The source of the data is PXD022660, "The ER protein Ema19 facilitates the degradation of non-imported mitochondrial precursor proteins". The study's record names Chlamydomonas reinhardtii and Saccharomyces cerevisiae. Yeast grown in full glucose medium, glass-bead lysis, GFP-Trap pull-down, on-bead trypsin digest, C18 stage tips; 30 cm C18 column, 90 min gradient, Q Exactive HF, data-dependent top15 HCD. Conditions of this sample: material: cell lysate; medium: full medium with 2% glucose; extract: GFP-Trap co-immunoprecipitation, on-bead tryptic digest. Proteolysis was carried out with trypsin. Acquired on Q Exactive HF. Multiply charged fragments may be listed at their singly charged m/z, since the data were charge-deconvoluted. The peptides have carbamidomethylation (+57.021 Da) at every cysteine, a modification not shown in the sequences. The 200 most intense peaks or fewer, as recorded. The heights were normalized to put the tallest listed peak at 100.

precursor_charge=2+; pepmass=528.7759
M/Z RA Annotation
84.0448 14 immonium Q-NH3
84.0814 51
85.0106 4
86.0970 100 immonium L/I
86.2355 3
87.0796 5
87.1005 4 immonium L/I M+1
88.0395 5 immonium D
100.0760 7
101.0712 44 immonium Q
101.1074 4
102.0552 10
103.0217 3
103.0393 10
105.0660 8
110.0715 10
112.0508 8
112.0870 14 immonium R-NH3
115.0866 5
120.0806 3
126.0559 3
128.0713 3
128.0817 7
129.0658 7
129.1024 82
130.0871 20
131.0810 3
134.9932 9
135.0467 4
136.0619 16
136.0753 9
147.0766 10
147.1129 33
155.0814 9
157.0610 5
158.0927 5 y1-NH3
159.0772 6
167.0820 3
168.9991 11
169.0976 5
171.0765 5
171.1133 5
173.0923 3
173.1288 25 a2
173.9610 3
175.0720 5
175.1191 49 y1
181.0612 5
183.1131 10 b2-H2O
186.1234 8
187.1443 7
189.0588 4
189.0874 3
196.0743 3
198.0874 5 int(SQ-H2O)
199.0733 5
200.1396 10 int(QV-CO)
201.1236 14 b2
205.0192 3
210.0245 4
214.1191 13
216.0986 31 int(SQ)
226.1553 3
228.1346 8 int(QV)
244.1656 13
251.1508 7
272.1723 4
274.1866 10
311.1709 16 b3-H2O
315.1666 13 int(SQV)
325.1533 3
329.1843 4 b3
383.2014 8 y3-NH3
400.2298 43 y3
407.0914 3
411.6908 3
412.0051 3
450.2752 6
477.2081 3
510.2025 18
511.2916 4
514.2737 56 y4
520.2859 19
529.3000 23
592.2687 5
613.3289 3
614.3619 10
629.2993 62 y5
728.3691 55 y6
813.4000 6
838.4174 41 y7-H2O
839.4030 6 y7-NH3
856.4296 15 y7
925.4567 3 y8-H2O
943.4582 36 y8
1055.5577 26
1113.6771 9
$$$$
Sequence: ISQVDNPQR
Estimated confidence: 0.99
Other candidates: none close
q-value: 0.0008
Protein: Arginine--tRNA ligase, mitochondrial (MSR1, P38714)
Residues: 476-484
Species: Saccharomyces cerevisiae
Precursor neutral mass: 1055.537 Da
Order taken from the database: P7-Q8